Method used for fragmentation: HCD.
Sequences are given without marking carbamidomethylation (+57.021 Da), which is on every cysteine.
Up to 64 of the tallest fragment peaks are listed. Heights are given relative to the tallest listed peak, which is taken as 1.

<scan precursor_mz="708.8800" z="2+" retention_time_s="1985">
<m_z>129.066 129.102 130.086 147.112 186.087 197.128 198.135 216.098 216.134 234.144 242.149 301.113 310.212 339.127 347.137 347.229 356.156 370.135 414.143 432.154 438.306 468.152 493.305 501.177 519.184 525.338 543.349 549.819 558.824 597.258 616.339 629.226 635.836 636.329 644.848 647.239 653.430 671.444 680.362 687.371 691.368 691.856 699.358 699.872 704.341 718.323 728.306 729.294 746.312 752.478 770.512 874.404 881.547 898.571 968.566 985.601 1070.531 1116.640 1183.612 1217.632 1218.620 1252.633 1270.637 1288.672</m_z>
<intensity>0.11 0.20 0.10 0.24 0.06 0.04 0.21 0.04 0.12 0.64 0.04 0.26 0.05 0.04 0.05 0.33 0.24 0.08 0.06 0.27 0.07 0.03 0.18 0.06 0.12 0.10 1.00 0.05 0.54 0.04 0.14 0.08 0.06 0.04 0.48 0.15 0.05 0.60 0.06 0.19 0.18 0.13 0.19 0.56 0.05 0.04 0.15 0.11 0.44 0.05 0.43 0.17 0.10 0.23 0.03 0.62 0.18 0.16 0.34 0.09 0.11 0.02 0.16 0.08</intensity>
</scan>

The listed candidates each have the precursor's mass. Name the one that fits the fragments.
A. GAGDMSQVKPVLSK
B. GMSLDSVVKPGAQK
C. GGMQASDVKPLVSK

Option A, GAGDMSQVKPVLSK.

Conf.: 0.99
Peak labels: 129.066 -> b2 | 129.102 -> y1-H2O | 130.086 -> y1-NH3 | 147.112 -> y1 | 186.087 -> b3 | 197.128 -> internal PV | 216.098 -> internal SQ | 216.134 -> y2-H2O | 234.144 -> y2 | 301.113 -> b4 | 310.212 -> internal PVL | 347.137 -> internal MSQ | 347.229 -> y3 | 414.143 -> b5-H2O | 432.154 -> b5 | 438.306 -> internal KPVL | 493.305 -> y9++ | 501.177 -> b6-H2O | 519.184 -> b6 | 525.338 -> y5-H2O | 543.349 -> y5 | 549.819 -> y10-H2O++ | 558.824 -> y10++ | 616.339 -> y11++ | 636.329 -> y12-NH3++ | 644.848 -> y12++ | 647.239 -> b7 | 653.430 -> y6-H2O | 671.444 -> y6 | 680.362 -> y13++ | 699.872 -> precursor-H2O++ | 728.306 -> b8-H2O | 746.312 -> b8 | 770.512 -> y7 | 874.404 -> b9 | 881.547 -> y8-NH3 | 898.571 -> y8 | 968.566 -> y9-NH3 | 985.601 -> y9 | 1070.531 -> b11 | 1116.640 -> y10 | 1183.612 -> b12 | 1252.633 -> b13-H2O | 1270.637 -> b13